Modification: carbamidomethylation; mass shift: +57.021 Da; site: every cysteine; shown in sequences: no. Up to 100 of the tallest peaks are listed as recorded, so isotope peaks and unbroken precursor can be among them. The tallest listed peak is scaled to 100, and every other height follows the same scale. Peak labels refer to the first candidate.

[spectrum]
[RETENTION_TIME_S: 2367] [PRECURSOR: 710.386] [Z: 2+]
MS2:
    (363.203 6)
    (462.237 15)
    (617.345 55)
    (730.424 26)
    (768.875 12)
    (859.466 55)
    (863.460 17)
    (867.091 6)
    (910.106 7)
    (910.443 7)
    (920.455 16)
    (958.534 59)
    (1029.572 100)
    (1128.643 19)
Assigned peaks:
y5	617.345
y6	730.424
y7	859.466
y8	958.534
y9	1029.572
y10	1128.643
b5	462.237
Suggested sequence: SGFVAVEIPFTPR [99%]
Formula: C67H102N16O18
Calculated monoisotopic mass: 1418.7558 Da
Share of listed intensity explained: 82%
Observed mass: 1418.757 Da
Peptide ends: one end was not made by the enzyme
Residues the ladder does not order: S1-F3, P9-R13

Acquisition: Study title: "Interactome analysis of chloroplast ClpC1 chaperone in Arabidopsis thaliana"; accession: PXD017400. The sample under study is from Arabidopsis thaliana. The sample: material: rosette leaf, StrepTactin affinity eluate. The proteins underwent trypsin digestion. Spectrometer: Q Exactive.